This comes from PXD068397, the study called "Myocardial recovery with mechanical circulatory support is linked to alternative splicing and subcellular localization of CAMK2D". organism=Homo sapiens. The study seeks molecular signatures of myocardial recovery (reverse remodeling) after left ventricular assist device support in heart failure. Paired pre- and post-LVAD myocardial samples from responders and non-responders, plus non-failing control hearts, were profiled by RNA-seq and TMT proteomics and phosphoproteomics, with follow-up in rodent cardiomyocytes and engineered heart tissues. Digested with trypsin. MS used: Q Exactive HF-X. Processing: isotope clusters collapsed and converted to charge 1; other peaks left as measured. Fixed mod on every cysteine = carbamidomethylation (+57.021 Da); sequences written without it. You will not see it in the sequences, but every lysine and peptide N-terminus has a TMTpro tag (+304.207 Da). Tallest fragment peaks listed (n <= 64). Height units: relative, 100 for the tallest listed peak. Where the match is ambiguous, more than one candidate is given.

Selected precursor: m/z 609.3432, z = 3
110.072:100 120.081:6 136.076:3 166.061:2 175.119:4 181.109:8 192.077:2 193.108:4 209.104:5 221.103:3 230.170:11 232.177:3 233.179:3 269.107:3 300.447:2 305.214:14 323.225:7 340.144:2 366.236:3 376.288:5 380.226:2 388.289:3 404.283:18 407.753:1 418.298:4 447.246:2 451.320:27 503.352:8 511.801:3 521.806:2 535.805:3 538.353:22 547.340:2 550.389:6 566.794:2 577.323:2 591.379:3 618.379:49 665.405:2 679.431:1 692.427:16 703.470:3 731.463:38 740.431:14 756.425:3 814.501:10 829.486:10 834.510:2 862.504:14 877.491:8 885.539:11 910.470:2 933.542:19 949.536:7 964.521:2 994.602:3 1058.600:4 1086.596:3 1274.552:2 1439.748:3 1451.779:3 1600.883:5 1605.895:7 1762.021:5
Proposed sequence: VVDLMAHM(+15.99)ASK, 98%
Molecular formula: C67[13C]14H138N16[15N]4O22S2
Theoretical neutral mass: 1825.0087 Da
Precursor error: -0.5 ppm
Share of listed intensity explained: 68%
Backbone bonds with an ion: 9 of 10
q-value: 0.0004
Protein: Glyceraldehyde-3-phosphate dehydrogenase (GAPDH, P04406)
Position in protein: 324-334
Organism: Homo sapiens
Fragment ions: 110.072 -> imm(H); 618.379 -> b3; 731.463 -> b4; 451.320 -> y1; 538.353 -> y2; 933.542 -> b6; 404.283 -> b1; 692.427 -> y4-CH4SO; 862.504 -> b5; 305.214 -> intact tag; 829.486 -> y5-CH4SO; 181.109 -> int(AH-CO); 503.352 -> b2; 376.288 -> a1; 209.104 -> int(AH); 756.425 -> y4; 703.470 -> a4; 535.805 -> b7^2; 591.379 -> y3-H2O; 340.144 -> int(MAH); 447.246 -> y5^2; 964.521 -> y6; 834.510 -> a5